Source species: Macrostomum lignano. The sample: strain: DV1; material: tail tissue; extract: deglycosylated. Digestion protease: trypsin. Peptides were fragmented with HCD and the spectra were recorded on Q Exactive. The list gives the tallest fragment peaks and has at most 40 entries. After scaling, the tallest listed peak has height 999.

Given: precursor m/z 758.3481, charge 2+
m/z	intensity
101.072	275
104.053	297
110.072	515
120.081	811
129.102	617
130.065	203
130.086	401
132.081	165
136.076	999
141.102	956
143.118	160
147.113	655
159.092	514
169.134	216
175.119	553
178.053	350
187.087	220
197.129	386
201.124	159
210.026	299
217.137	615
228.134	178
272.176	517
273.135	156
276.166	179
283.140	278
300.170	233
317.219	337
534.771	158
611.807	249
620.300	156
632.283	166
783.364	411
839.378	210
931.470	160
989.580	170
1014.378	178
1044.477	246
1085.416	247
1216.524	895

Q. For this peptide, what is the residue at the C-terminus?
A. Arginine, i.e. R.

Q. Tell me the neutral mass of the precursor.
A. Subtract 1.00728 from the m/z and multiply the result by 2: 1514.682 Da.

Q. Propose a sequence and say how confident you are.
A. LWGDNFYNTETR [0.99]

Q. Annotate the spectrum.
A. 175.119 [y(1)]; 276.166 [y(2)]; 620.300 [y(5)]; 783.364 [y(6)]; 1044.477 [y(8)]; 1216.524 [y(10)]; 300.170 [b(2)]; 272.176 [a(2)]; 120.081 [imm(F)]; 136.076 [imm(Y)]; 159.092 [imm(W)]